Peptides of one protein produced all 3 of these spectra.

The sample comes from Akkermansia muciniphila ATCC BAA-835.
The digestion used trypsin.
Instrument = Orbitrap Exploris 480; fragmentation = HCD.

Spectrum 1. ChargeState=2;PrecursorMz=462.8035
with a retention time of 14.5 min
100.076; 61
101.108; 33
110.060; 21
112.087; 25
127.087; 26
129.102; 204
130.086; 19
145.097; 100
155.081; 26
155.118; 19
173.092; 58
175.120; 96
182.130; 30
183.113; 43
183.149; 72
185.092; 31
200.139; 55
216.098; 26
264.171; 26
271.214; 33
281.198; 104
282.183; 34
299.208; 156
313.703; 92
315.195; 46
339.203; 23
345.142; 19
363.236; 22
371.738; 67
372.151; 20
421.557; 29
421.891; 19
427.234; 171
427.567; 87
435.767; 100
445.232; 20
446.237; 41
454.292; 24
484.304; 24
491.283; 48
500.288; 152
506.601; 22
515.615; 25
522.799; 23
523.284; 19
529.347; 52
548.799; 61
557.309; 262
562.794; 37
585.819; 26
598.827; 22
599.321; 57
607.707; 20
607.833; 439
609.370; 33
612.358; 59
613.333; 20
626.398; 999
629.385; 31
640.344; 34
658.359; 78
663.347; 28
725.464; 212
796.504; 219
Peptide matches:
1. KAVPGIAIR, probability 99%
Ion assignments: a1 101.108; immonium R-NH3 112.087; int(PG-CO) 127.087; int(PG) 155.081; y1 175.120; b2-H2O 182.130; b2-NH3 183.113; b2 200.139; a3 271.214; b3-H2O 281.198; b3-NH3 282.183; b3 299.208; y6^2 313.703; int(PGIA) 339.203; y7^2 363.236; p-NH3^2 454.292; y5 529.347; y6-NH3 609.370; y6 626.398; y7 725.464; y8 796.504

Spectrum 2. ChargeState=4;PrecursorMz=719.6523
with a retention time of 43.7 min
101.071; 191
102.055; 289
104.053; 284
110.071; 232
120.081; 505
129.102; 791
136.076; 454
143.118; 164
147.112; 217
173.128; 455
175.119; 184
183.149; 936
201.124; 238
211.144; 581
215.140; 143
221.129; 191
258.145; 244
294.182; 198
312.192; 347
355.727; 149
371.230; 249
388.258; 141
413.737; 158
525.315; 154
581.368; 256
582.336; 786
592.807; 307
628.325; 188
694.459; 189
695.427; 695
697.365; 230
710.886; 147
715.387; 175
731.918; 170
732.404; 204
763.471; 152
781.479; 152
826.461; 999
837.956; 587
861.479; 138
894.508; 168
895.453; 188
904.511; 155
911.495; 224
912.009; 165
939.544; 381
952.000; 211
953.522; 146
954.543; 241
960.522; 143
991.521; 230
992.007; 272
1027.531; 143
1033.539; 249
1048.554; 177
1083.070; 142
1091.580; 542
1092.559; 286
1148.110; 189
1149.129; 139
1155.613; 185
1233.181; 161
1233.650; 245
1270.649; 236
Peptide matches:
1. PLTVGLISLGCPKNLVDSEIMIGHLQK, probability 99%
Ion assignments: immonium Q 101.071; immonium E 102.055; immonium M 104.053; immonium H 110.071; y1-H2O 129.102; y1 147.112; int(TV-CO) 173.128; a2 183.149; int(TV) 201.124; b2 211.144; int(LT) 215.140; y2-NH3 258.145; b3-H2O 294.182; b3 312.192; y3-NH3 371.230; y3 388.258; y7^2 413.737; y4 525.315; b6 581.368; y5 582.336; b7 694.459; y6 695.427; p-NH3^4 715.387; b8-H2O 763.471; b8 781.479; y7 826.461; b18^2 904.511; y16^2 911.495; y8 939.544; b19-NH3^2 960.522; y18^2 991.521; y20-NH3^2 1083.070; y20^2 1091.580; y21^2 1148.110; y10 1155.613; y23^2 1233.181; y11 1270.649

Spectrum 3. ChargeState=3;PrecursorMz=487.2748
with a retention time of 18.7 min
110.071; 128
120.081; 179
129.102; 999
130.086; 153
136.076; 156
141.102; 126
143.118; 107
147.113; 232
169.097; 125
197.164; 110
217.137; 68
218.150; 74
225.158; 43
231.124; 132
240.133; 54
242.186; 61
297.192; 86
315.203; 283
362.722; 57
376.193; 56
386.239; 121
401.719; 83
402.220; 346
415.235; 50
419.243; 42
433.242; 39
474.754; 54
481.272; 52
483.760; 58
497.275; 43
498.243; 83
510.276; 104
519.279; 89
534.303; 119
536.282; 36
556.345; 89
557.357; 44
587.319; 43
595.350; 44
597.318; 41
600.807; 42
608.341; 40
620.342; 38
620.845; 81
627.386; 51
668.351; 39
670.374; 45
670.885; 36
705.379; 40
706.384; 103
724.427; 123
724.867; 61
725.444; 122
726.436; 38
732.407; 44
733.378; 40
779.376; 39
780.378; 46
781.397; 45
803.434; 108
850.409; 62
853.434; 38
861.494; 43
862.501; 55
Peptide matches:
1. YRLTPPHTAYIK, probability 99%
Ion assignments: immonium H 110.071; y1-H2O 129.102; y1-NH3 130.086; immonium Y 136.076; y1 147.113; y7^2 415.235; b7^2 433.242; b8-H2O^2 474.754; p-H2O^3 481.272; b8^2 483.760; b9-H2O^2 510.276; b9^2 519.279; b4 534.303; y5 595.350; b10^2 600.807; y6 732.407
Further peaks fit a co-eluting peptide: KLPAKYDGFAVSYKHPAAVAPAK (5+), giving y2 218.150; b2 242.186; y3 315.203; y4 386.239; y6 556.345; y7 627.386; y9 861.494

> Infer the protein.
Ribosomal protein uS12 methylthiotransferase RimO (rimO, B2ULZ9).

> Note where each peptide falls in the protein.
PLTVGLISLGCPKNLVDSEIMIGHLQK (2-28), YRLTPPHTAYIK (146-157), KAVPGIAIR (312-320).

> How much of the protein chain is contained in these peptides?
48 of 452 residues covered (11%).